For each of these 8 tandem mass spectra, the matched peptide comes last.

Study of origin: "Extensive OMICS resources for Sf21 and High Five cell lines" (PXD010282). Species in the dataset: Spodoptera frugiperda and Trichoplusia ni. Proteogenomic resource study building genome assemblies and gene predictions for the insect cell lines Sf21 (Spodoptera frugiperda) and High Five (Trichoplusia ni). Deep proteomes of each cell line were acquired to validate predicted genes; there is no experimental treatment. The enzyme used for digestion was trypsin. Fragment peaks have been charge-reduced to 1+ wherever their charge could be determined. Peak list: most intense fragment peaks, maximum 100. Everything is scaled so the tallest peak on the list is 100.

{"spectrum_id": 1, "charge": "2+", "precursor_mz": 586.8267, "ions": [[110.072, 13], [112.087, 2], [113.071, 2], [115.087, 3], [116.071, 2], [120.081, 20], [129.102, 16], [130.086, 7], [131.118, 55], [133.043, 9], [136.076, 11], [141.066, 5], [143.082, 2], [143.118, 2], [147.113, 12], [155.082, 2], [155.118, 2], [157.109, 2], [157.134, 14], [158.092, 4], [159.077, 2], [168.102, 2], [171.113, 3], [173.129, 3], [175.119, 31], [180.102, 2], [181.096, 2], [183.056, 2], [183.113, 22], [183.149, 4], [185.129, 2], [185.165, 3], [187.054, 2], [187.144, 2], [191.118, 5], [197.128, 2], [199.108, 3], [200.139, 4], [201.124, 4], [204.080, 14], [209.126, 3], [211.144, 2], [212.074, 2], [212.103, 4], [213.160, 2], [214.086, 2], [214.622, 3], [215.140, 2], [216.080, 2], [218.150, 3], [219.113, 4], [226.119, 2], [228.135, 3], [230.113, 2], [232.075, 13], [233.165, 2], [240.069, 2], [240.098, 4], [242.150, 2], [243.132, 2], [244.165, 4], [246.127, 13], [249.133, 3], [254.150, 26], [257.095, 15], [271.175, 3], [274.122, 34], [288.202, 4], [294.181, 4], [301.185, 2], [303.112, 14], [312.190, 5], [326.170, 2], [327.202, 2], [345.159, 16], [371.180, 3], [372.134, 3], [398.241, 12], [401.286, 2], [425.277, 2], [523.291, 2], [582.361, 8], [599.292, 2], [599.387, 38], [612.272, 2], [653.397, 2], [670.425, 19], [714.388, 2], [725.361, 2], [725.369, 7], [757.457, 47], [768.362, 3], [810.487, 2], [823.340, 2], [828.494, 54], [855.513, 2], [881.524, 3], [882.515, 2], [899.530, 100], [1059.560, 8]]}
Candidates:
#1 LC[Carbamidomethyl]AASAPTLLR - very high
Modifications: carbamidomethylation on C2 | Explained intensity: 58% | Cleavages seen: 9 of 10
Identified fragments:
175.119 y1
288.202 y2
401.286 y3
599.387 y5
670.425 y6
757.457 y7
828.494 y8
899.530 y9
1059.560 y10
274.122 b2
345.159 b3
157.109 y1-H2O
158.092 y1-NH3
271.175 y2-NH3
582.361 y5-NH3
653.397 y6-NH3
327.202 y6-NH3++
810.487 y8-H2O
881.524 y9-H2O
246.127 a2
115.087 int(AA-CO)
141.066 int(AS-H2O)
143.082 int(AA)
159.077 int(AS)
171.113 int(PT-CO)
181.096 int(PT-H2O)
187.144 int(TL-CO)
197.128 int(TL-H2O)
199.108 int(PT)
204.080 int(C[Carbamidomethyl]A-CO)
212.103 int(AAS-H2O)
215.140 int(TL)
230.113 int(AAS)
232.075 int(C[Carbamidomethyl]A)
294.181 int(PTL-H2O)
303.112 int(C[Carbamidomethyl]AA)
312.190 int(PTL)
425.277 int(PTLL)
112.087 Imm-R-NH3
133.043 Imm-C(cam)

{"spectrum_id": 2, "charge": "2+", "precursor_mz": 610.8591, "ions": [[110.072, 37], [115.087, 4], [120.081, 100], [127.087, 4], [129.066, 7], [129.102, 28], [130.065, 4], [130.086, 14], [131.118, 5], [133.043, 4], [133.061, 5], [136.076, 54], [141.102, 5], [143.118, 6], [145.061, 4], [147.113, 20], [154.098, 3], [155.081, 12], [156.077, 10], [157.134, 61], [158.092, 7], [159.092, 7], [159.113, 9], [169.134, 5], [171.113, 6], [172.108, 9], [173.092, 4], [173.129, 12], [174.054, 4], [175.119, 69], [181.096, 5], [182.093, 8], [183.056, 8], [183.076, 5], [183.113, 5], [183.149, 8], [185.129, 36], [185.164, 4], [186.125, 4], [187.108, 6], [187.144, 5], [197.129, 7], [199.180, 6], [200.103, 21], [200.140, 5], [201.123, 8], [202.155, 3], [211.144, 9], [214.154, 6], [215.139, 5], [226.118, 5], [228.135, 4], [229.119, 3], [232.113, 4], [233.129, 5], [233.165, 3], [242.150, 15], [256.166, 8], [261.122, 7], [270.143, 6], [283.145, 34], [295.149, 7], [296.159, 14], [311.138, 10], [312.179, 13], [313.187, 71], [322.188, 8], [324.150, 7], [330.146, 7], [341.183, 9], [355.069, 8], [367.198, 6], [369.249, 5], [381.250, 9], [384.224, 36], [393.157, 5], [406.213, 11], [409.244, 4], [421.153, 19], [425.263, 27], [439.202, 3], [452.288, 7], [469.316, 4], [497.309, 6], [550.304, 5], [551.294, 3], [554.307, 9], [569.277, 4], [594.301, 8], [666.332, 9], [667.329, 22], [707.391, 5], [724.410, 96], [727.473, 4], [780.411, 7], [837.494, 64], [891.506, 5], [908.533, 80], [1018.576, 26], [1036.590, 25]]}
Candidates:
#1 ALQALLGELHR - very high
Modifications: none | Explained intensity: 54% | Cleavages seen: 8 of 10
Identified fragments:
175.119 y1
312.179 y2
425.263 y3
554.307 y4
724.410 y6
837.494 y7
908.533 y8
1036.590 y9
185.129 b2
313.187 b3
384.224 b4
497.309 b5
158.092 y1-NH3
295.149 y2-NH3
594.301 y5-NH3
707.391 y6-NH3
891.506 y8-NH3
1018.576 y9-H2O
296.159 b3-NH3
367.198 b4-NH3
157.134 a2
469.316 a5
143.118 int(LG-CO)
171.113 int(LG)
172.108 int(QA-CO)
200.103 int(QA)
214.154 int(LQ-CO)
242.150 int(LQ)
110.072 Imm-H

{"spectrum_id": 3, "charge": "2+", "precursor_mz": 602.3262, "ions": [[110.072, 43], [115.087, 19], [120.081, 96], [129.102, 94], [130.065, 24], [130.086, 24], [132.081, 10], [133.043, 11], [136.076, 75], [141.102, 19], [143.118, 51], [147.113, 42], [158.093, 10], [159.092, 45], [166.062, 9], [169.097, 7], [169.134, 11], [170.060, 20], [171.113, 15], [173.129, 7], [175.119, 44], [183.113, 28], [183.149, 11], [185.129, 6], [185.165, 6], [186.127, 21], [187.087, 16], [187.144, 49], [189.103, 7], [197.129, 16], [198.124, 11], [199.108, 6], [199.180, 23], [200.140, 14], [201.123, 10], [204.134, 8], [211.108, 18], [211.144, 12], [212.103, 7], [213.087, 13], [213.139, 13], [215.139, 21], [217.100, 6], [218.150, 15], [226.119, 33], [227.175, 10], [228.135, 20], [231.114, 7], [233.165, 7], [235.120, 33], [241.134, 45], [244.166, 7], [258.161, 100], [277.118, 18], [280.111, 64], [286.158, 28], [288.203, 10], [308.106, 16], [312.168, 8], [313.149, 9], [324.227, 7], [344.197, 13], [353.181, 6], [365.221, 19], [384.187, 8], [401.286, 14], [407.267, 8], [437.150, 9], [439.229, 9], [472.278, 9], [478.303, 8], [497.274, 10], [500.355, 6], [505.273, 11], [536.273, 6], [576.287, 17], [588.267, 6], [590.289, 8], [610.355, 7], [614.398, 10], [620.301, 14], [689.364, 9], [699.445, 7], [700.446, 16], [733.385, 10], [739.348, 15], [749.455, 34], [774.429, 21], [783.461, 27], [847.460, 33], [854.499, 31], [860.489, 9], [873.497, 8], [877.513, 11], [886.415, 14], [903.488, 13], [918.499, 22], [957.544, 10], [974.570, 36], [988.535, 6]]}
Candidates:
#1 WVAPTLM[Oxidation]ELK - high
Modifications: oxidation on M7 | Explained intensity: 24% | Cleavages seen: 4 of 9
Identified fragments:
147.113 y1
536.273 y4
847.460 y7
918.499 y8
286.158 b2
129.102 y1-H2O
130.086 y1-NH3
472.278 y4-CH4SO
733.385 y6-NH3
783.461 y7-CH4SO
854.499 y8-CH4SO
258.161 a2
159.092 Imm-W

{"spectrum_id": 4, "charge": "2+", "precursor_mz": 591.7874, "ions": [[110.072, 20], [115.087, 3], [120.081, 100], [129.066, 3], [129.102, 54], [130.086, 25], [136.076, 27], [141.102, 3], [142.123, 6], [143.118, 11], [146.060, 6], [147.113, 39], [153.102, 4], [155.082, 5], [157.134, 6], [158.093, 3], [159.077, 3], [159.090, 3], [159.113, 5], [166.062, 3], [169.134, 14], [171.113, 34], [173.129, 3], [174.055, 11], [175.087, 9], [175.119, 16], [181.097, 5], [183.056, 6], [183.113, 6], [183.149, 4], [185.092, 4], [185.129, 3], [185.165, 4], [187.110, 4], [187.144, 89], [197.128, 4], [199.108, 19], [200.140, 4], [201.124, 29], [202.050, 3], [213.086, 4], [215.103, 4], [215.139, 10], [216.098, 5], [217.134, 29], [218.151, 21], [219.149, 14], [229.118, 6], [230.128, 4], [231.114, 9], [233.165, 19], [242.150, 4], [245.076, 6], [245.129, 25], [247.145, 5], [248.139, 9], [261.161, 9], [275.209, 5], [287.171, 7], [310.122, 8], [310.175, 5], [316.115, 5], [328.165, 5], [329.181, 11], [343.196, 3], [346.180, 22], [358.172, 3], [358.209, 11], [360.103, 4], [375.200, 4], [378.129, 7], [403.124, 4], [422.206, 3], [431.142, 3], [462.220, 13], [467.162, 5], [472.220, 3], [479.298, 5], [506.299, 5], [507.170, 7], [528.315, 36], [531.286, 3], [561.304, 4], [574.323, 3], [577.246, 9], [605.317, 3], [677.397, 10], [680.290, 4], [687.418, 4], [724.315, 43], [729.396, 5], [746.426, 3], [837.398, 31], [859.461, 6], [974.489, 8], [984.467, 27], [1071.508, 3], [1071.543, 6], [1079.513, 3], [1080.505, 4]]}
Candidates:
#1 TPFIFDDEAK - very high
Modifications: none | Explained intensity: 45% | Cleavages seen: 7 of 9
Identified fragments:
147.113 y1
218.151 y2
462.220 y4
577.246 y5
724.315 y6
837.398 y7
984.467 y8
199.108 b2
346.180 b3
129.102 y1-H2O
130.086 y1-NH3
200.140 y2-H2O
201.124 y2-NH3
329.181 y3-H2O
181.097 b2-H2O
328.165 b3-H2O
171.113 a2
316.115 int(DEA)
360.103 int(DDE)
378.129 int(FDD)
431.142 int(DDEA)
507.170 int(FDDE)
120.081 Imm-F

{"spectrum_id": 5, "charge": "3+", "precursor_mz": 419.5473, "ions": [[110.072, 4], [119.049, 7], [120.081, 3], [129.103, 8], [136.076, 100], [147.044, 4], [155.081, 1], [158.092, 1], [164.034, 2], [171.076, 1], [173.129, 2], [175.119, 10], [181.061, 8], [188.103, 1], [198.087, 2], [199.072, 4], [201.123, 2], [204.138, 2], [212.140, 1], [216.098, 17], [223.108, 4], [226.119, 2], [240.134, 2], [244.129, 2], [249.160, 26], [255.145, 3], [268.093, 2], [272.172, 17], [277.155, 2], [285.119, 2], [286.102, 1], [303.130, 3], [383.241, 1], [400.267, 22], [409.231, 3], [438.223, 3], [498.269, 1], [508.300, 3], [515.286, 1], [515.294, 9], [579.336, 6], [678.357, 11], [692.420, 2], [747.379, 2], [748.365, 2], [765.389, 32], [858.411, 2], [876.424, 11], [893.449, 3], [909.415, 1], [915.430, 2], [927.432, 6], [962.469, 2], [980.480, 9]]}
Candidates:
#1 YISQSYDKPR - very high
Modifications: none | Explained intensity: 79% | Cleavages seen: 8 of 9
Identified fragments:
175.119 y1
272.172 y2
400.267 y3
515.294 y4
678.357 y5
765.389 y6
893.449 y7
980.480 y8
277.155 b2
158.092 y1-NH3
255.145 y2-NH3
383.241 y3-NH3
498.269 y4-NH3
747.379 y6-H2O
748.365 y6-NH3
876.424 y7-NH3
438.223 y7-H2O++
962.469 y8-H2O
249.160 a2
173.129 int(IS-CO)
188.103 int(SQ-CO)
198.087 int(SQ-H2O)
201.123 int(IS)
216.098 int(SQ)
244.129 int(DK)
285.119 int(SQS-H2O)
303.130 int(SQS)
136.076 Imm-Y

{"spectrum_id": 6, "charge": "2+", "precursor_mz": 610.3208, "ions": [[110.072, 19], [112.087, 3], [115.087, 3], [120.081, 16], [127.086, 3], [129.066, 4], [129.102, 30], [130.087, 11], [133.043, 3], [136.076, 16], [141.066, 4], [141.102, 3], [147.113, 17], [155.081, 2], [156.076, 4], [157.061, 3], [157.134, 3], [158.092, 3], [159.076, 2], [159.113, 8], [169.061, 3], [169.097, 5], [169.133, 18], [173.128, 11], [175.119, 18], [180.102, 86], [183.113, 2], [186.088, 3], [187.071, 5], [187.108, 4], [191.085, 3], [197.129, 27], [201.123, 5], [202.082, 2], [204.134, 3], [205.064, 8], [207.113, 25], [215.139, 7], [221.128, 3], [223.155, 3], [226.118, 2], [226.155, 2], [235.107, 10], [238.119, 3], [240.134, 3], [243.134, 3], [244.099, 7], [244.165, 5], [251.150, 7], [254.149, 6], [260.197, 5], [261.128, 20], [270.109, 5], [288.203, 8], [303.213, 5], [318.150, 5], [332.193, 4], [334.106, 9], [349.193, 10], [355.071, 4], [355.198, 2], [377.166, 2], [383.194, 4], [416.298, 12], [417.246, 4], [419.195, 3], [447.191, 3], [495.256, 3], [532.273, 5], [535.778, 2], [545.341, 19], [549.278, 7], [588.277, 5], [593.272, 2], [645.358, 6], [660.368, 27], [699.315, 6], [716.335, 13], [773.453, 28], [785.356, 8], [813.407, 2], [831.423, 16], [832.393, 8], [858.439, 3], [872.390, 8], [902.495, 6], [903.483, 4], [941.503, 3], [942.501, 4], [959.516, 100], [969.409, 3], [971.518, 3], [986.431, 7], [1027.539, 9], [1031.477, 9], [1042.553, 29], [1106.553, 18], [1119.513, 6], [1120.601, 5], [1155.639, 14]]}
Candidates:
#1 LM[Oxidation]GEIDELRK - very high
Modifications: oxidation on M2 | Explained intensity: 41% | Cleavages seen: 9 of 9
Identified fragments:
147.113 y1
303.213 y2
416.298 y3
545.341 y4
660.368 y5
773.453 y6
902.495 y7
959.516 y8
1106.553 y9
261.128 b2
318.150 b3
447.191 b4
129.102 y1-H2O
130.087 y1-NH3
941.503 y8-H2O
1042.553 y9-CH4SO
197.129 b2-CH4SO
254.149 b3-CH4SO
383.194 b4-CH4SO
419.195 a4
334.106 int(M[Oxidation]GE)
112.087 Imm-R-NH3

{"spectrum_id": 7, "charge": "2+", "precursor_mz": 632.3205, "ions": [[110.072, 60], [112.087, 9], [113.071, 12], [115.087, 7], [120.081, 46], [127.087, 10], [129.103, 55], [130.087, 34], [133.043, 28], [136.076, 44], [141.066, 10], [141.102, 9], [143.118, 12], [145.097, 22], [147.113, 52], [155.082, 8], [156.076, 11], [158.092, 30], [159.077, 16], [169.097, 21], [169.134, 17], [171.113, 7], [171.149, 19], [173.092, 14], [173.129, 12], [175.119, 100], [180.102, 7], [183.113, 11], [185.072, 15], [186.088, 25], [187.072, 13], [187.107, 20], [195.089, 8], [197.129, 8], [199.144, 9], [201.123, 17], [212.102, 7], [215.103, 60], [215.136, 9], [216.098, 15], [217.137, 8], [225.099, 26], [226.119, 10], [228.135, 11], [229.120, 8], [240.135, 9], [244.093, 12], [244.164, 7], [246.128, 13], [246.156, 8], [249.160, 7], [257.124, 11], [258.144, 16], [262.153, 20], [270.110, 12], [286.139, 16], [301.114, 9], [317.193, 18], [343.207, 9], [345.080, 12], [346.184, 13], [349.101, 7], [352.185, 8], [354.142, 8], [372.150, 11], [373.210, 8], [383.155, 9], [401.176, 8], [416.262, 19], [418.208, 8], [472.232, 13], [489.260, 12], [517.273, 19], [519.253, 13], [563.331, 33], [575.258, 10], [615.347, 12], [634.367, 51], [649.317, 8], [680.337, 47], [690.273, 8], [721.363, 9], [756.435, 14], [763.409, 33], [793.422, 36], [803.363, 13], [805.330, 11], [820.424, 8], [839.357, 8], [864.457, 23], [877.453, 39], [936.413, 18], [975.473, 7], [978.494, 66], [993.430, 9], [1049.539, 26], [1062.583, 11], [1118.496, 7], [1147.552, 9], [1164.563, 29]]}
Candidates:
#1 VDANALYVNER - very high
Modifications: none | Explained intensity: 33% | Cleavages seen: 9 of 10
Identified fragments:
175.119 y1
418.208 y3
517.273 y4
680.337 y5
793.422 y6
864.457 y7
978.494 y8
1049.539 y9
1164.563 y10
215.103 b2
286.139 b3
158.092 y1-NH3
401.176 y3-NH3
383.155 b4-NH3
187.107 a2
258.144 a3
257.124 int(ANA)
301.114 int(DAN)
372.150 int(DANA)
112.087 Imm-R-NH3
136.076 Imm-Y

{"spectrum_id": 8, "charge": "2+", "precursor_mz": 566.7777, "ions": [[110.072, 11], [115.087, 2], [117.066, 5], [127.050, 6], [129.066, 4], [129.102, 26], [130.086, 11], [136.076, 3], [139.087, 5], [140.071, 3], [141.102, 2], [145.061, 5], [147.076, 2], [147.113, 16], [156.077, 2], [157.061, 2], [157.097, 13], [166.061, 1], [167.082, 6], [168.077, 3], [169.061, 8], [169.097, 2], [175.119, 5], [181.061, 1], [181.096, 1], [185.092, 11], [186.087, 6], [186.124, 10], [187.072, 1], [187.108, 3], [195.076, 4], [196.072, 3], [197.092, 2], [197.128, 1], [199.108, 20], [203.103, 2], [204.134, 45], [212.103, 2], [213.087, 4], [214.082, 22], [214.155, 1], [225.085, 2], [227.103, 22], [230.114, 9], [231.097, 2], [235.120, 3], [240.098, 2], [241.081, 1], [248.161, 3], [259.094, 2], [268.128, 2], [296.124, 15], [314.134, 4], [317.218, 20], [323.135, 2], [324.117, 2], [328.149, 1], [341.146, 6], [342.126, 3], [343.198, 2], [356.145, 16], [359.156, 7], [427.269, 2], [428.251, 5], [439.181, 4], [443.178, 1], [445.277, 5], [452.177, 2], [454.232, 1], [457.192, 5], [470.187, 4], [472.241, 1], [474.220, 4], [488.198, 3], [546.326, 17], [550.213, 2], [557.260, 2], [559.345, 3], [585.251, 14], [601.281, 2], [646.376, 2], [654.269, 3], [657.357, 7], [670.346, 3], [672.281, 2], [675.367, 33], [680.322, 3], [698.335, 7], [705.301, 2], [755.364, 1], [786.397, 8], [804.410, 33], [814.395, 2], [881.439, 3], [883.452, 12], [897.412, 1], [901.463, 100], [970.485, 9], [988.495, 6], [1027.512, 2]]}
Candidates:
#1 GSSPEETQIGK - very high
Modifications: none | Explained intensity: 81% | Cleavages seen: 9 of 10
Identified fragments:
147.113 y1
204.134 y2
317.218 y3
445.277 y4
546.326 y5
675.367 y6
804.410 y7
901.463 y8
988.495 y9
145.061 b2
129.102 y1-H2O
130.086 y1-NH3
186.124 y2-H2O
187.108 y2-NH3
427.269 y4-H2O
428.251 y4-NH3
657.357 y6-H2O
786.397 y7-H2O
883.452 y8-H2O
970.485 y9-H2O
127.050 b2-H2O
214.082 b3-H2O
117.066 a2
157.097 int(SP-CO)
167.082 int(SP-H2O)
185.092 int(SP)
199.108 int(PE-CO)
203.103 int(ET-CO)
212.103 int(TQ-H2O)
213.087 int(ET-H2O)
227.103 int(PE)
230.114 int(TQ)
231.097 int(ET)
241.081 int(EE-H2O)
259.094 int(EE)
296.124 int(SPE-H2O)
314.134 int(SPE)
341.146 int(ETQ-H2O)
343.198 int(TQI)
356.145 int(PEE)
359.156 int(ETQ)
443.178 int(SPEE)
457.192 int(PEET)
472.241 int(ETQI)
488.198 int(EETQ)
585.251 int(PEETQ)
698.335 int(PEETQI)